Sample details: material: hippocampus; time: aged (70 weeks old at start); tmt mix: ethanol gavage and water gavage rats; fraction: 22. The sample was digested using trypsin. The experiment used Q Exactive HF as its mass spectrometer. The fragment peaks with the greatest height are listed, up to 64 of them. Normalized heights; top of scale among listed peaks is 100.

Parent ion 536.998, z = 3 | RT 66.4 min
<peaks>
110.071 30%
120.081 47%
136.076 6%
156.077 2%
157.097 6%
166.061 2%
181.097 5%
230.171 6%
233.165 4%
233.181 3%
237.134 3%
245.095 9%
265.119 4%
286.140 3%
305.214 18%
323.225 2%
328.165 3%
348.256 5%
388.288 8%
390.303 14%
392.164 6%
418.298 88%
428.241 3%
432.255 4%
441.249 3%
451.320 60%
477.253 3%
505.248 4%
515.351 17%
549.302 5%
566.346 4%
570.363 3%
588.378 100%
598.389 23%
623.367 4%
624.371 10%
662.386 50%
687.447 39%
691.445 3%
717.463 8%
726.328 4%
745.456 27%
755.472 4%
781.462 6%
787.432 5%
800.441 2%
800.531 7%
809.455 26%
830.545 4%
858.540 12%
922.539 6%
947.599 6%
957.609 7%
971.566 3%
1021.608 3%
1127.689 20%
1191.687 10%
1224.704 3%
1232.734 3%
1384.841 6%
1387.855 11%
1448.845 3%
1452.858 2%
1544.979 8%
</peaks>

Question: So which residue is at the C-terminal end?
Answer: That is lysine (K).

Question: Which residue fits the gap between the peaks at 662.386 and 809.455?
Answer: The match is phenylalanine (F): gap 147.069, residue mass 147.068.

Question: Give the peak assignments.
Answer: 110.071: immonium H, 120.081: immonium F, 237.134: internal VH, 245.095: internal PM[+15.9949], 305.214: whole tag, 390.303: a1, 392.164: internal PM[+15.9949]F, 418.298: b1, 451.320: y1, 505.248: internal PM[+15.9949]FI, 515.351: b2, 588.378: y2, 598.389: b3-CH4SO, 662.386: b3, 687.447: y3, 745.456: b4-CH4SO, 781.462: a4, 800.531: y4, 809.455: b4, 858.540: b5-CH4SO, 922.539: b5, 947.599: y5, 957.609: b6-CH4SO, 1021.608: b6, 1127.689: y7-CH4SO, 1191.687: y7

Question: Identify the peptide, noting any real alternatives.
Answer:
#1 [+304.2071]-IPM[+15.9949]FIVHK[+304.2071]	firm

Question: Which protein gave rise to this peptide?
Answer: Prolyl endopeptidase (Prep, O70196), residues 450 to 457.